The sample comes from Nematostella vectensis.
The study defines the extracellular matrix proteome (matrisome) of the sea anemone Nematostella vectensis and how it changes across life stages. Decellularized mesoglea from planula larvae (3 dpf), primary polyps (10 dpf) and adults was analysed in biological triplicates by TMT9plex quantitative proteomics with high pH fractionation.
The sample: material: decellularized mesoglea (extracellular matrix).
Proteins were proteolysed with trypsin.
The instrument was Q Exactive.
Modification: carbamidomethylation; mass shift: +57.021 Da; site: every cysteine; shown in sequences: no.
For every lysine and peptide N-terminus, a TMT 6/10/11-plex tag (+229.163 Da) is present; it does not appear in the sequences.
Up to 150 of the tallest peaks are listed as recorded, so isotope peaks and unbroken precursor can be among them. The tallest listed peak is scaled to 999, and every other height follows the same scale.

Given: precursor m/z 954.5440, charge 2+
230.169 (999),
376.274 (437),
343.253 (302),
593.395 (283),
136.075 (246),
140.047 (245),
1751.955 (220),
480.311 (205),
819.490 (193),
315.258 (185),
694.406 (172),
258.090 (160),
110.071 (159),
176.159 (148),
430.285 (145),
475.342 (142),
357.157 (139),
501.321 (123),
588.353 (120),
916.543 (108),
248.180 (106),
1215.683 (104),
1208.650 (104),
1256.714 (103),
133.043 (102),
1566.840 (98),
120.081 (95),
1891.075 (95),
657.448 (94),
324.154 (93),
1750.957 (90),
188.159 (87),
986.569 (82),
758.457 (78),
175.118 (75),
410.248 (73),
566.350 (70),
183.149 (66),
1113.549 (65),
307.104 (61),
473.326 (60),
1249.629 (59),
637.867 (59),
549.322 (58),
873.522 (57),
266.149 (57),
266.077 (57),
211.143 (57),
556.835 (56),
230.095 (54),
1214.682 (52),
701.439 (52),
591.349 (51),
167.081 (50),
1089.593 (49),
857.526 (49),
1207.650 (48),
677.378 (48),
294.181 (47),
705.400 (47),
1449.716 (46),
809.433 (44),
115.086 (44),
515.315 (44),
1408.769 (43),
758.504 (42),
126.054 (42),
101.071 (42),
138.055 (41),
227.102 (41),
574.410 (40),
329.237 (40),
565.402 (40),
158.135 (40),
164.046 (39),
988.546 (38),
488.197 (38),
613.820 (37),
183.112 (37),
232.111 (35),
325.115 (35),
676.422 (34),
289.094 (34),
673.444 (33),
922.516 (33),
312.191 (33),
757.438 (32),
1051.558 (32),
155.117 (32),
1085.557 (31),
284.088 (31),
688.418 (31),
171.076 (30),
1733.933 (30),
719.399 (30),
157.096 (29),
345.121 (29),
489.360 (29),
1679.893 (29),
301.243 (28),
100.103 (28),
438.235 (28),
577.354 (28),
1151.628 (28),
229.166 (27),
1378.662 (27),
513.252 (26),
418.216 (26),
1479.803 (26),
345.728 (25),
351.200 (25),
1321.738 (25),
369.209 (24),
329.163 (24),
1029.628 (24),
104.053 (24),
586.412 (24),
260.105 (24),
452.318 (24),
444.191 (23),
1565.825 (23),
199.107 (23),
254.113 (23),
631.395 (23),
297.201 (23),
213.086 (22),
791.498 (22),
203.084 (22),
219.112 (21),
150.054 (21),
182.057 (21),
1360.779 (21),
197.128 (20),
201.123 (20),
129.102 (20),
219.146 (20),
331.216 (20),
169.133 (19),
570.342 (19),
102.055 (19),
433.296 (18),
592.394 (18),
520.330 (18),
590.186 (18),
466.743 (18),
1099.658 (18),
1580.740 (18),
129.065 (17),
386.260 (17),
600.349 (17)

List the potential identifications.
ISASLGVEIDQW[+3.9949]K
Match confidence: very likely
Alternative assignments: none found

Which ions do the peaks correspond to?
230.169 → cleaved tag
376.274 → y1
343.253 → b1
315.258 → a1
694.406 → y3
430.285 → b2
501.321 → b3
588.353 → b4
986.569 → b8
758.457 → b6
566.350 → y2
473.326 → a3
549.322 → y2-NH3
1214.682 → b10
701.439 → b5
857.526 → b7
1207.650 → y8
677.378 → y3-NH3
809.433 → y4
101.071 → imm(Q)
673.444 → a5
922.516 → y5
1051.558 → y6
1565.825 → y12
570.342 → b4-H2O
102.055 → imm(E)
1099.658 → b9

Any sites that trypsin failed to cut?
Missed sites: 0.

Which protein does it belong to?
Signal transducer and activator of transcription (NEMVEDRAFT_v1g241935, A7S084), residues 268 to 280.

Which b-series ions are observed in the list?
b1, b2, b3, b4, b5, b6, b7, b8, b9 and b10.

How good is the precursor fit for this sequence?
Theoretical m/z = 954.5458, thus error = -1.8 ppm.